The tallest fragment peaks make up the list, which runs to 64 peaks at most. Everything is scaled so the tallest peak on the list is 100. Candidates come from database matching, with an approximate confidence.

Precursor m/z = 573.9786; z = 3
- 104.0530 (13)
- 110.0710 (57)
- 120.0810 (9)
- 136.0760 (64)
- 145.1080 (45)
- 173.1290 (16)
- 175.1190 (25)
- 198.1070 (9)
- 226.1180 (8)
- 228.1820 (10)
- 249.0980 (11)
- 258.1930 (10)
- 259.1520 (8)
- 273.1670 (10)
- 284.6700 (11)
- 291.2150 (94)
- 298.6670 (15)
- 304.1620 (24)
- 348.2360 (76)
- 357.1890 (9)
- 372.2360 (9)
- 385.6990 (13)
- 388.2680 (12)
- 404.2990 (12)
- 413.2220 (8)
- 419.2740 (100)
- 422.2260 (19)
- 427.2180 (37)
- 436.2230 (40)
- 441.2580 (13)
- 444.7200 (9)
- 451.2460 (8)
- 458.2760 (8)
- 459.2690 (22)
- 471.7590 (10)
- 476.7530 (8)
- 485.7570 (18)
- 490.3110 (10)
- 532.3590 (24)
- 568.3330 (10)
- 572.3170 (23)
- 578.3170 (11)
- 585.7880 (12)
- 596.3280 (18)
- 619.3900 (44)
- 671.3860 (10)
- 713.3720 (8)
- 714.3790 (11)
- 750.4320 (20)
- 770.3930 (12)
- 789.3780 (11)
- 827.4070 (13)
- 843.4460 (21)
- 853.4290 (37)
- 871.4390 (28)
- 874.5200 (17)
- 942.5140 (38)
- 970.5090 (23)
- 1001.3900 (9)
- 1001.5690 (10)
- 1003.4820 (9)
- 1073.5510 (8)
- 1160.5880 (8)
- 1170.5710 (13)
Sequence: (+144.10)-RPGEEGTVMSLAGK(+144.10), probability 99%
Modifications: an iTRAQ 4-plex tag on the N-terminus and an iTRAQ 4-plex tag on K14; Chemical formula: C67[13C]6H126N20[15N]2O23S; Monoisotopic mass: 1718.9229 Da; Intensity explained: 55%; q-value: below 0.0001; Order taken from the database: R1-E5
Ion assignments:
| m/z | ion |
|---|---|
| 104.0530 | imm. M |
| 145.1080 | whole tag |
| 291.2150 | y1 |
| 348.2360 | y2 |
| 357.1890 | b5^2+ |
| 385.6990 | b6^2+ |
| 419.2740 | y3 |
| 427.2180 | b7-H2O^2+ |
| 436.2230 | b7^2+ |
| 476.7530 | b8-H2O^2+ |
| 485.7570 | b8^2+ |
| 532.3590 | y4 |
| 585.7880 | b10-H2O^2+ |
| 619.3900 | y5 |
| 713.3720 | b5 |
| 750.4320 | y6 |
| 770.3930 | b6 |
| 843.4460 | a7 |
| 853.4290 | b7-H2O |
| 871.4390 | b7 |
| 942.5140 | a8 |
| 970.5090 | b8 |
| 1170.5710 | b10-H2O |

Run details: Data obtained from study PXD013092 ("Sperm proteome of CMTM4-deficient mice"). The sample material stems from Mus musculus. Sample details: material: sperm; itraq mix: Cmtm4 knockout and wild type. The digestion used trypsin. The peptides were measured on Q Exactive.